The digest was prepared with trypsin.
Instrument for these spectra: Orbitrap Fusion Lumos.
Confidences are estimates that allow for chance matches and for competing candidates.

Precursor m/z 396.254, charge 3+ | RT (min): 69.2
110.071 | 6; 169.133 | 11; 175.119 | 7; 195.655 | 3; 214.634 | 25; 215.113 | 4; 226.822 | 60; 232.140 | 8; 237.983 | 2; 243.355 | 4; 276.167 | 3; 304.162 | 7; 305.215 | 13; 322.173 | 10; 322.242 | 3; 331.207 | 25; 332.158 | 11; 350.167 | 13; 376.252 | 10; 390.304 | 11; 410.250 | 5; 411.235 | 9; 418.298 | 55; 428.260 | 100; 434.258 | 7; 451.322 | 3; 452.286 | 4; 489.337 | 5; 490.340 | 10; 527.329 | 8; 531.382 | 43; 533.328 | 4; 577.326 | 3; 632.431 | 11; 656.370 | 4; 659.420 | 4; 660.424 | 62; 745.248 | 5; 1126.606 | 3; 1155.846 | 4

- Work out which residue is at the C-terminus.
  Arginine [R].

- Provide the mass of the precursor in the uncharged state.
  The neutral mass is 1185.740 Da, from (m/z − 1.00728) × 3.

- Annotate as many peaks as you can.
  y1 +R 175.119
y2 +G 232.140
y3 +V 331.207
y4 +P 428.260
y4^2+ 214.634
y5 +V 527.329
y6 +E 656.370
b1 +[TMTpro]-I 418.298
b2 +L 531.382
b3 +E 660.424
y2-NH3 215.113
y4-H2O 410.250
y4-NH3 411.235
a1 390.304
a3 632.431
tag ion 305.215

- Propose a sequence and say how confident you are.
  [TMTpro]-ILEVPVGR [confident, 99%]

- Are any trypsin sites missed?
  The peptide contains none.

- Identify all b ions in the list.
  b1, b2 and b3.

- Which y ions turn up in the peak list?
  y1, y2, y3, y4, y5 and y6.